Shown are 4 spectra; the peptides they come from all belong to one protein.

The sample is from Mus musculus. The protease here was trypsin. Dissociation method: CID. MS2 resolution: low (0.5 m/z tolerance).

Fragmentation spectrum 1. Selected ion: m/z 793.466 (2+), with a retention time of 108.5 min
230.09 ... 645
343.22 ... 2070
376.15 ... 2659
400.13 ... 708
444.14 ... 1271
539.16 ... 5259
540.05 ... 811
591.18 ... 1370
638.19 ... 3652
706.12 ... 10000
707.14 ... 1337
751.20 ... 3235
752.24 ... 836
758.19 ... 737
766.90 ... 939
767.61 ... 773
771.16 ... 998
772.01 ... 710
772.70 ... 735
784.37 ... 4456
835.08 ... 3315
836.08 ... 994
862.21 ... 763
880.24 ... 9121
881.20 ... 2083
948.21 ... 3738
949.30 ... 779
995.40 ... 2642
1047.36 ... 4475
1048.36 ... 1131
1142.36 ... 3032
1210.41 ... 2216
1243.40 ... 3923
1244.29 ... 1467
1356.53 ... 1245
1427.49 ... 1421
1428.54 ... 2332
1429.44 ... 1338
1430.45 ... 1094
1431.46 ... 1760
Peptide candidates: {"(+229.16)-LTFDEIVYK(+229.16)": "99%"}
Ions assigned: [(376.15, "y1"), (539.16, "y2"), (638.19, "y3"), (751.20, "y4"), (880.24, "y5"), (995.40, "y6"), (1142.36, "y7"), (1243.40, "y8"), (343.22, "b1"), (444.14, "b2"), (591.18, "b3"), (706.12, "b4"), (835.08, "b5"), (948.21, "b6"), (1047.36, "b7"), (1210.41, "b8"), (862.21, "y5-H2O"), (784.37, "precursor-H2O²⁺"), (540.05, "y2+i"), (707.14, "b4+i"), (752.24, "y4+i"), (836.08, "b5+i"), (881.20, "y5+i"), (949.30, "b6+i"), (1048.36, "b7+i"), (1244.29, "y8+i")]

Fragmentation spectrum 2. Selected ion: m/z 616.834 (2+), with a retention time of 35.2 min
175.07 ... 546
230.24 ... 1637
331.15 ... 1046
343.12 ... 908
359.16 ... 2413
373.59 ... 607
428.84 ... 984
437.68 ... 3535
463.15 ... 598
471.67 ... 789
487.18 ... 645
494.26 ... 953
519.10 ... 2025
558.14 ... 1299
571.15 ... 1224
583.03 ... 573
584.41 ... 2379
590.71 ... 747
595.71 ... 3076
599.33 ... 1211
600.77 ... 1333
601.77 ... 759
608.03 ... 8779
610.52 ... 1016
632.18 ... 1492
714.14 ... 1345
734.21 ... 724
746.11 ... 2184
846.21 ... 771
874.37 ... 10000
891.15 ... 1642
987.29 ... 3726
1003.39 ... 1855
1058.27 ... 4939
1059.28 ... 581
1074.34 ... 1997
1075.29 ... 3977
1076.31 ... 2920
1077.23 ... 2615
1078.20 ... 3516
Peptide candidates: {"(+229.16)-EC(+57.02)LNQLAR": "99%"}
Ions assigned: [(175.07, "y1"), (487.18, "y4"), (714.14, "y6"), (874.37, "y7"), (437.68, "y7²⁺"), (519.10, "b2"), (632.18, "b3"), (746.11, "b4"), (987.29, "b6"), (1058.27, "b7"), (331.15, "a1"), (846.21, "a5"), (359.16, "y3 or b1"), (608.03, "precursor-H2O²⁺"), (1059.28, "b7+i")]

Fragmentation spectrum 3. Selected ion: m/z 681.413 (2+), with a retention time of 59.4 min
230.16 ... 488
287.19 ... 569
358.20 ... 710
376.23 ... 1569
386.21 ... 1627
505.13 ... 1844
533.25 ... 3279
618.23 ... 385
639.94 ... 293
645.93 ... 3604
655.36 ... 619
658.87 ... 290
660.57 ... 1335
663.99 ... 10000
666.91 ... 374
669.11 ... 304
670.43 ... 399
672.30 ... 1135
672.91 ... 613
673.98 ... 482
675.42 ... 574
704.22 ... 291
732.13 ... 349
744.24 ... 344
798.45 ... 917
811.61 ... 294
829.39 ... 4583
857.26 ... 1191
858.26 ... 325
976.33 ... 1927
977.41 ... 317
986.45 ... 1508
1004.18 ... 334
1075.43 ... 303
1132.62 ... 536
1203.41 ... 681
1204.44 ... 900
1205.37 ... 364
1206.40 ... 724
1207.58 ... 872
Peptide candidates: {"(+229.16)-GVFPNIEK(+229.16)": "99%"}
Ions assigned: [(376.23, "y1"), (505.13, "y2"), (618.23, "y3"), (829.39, "y5"), (976.33, "y6"), (1075.43, "y7"), (287.19, "b1"), (386.21, "b2"), (533.25, "b3"), (744.24, "b5"), (857.26, "b6"), (986.45, "b7"), (672.30, "precursor-H2O²⁺"), (858.26, "b6+i"), (977.41, "y6+i")]

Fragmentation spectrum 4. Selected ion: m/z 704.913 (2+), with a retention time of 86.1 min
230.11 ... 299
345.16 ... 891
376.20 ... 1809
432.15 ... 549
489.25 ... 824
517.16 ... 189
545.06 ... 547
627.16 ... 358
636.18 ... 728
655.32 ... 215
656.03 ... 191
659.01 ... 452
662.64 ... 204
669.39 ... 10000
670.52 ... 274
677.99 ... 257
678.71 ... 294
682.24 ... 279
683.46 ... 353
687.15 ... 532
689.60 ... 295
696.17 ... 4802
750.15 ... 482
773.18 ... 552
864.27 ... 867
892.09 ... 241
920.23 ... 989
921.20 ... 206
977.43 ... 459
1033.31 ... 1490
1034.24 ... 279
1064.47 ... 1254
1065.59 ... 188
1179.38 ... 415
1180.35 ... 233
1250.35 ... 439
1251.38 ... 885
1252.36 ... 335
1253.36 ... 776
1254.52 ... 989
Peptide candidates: {"(+229.16)-DSLNNFIK(+229.16)": "99%"}
Ions assigned: [(376.20, "y1"), (636.18, "y3"), (750.15, "y4"), (864.27, "y5"), (977.43, "y6"), (1064.47, "y7"), (345.16, "b1"), (432.15, "b2"), (545.06, "b3"), (659.01, "b4"), (773.18, "b5"), (920.23, "b6"), (1033.31, "b7"), (517.16, "a3"), (489.25, "y2 or y6²⁺"), (696.17, "precursor-H2O²⁺"), (921.20, "b6+i"), (1034.24, "b7+i"), (1065.59, "y7+i")]

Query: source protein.
E3 ubiquitin-protein ligase DZIP3 (Dzip3, Q7TPV2).

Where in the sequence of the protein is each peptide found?
GVFPNIEK (68-75), DSLNNFIK (234-241), ECLNQLAR (886-893), LTFDEIVYK (1073-1081).

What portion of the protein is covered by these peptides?
3% (33 of 1204 residues).